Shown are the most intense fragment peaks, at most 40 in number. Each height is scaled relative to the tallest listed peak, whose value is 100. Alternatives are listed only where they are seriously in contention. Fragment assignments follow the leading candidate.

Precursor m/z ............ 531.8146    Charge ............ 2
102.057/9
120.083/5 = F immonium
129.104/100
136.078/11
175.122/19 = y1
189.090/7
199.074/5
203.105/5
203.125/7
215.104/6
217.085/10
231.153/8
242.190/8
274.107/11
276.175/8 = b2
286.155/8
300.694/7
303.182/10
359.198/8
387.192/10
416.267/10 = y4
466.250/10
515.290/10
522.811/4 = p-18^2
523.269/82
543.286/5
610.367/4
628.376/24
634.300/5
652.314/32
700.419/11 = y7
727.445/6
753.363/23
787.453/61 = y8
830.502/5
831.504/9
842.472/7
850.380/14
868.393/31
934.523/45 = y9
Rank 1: KFSGNIALGR (confidence 98%)
Mods: none
Elemental formula: C47H79N15O13
Calculated monoisotopic mass: 1061.5982 Da
Precursor mass error: +15.5 ppm
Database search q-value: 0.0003
Probably mixed in: LKSEGLVDTEGYQR, charge 3, m/z 532.28; its peaks: b2 at 242.190, y2 at 303.182, y3 at 466.250, b5 at 515.290, y4 at 523.269, b6 at 628.376, y5 at 652.314, b7 at 727.445, y6 at 753.363, b8 at 842.472, y7 at 868.393

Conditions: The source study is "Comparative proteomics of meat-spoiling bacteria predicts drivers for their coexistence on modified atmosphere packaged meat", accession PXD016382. Conditions of this sample: material: bacterial cells; medium: meat simulation medium; time: exponential growth phase. The enzyme used for digestion was trypsin. Tandem mass spectra were obtained on Q Exactive HF-X by means of HCD fragmentation.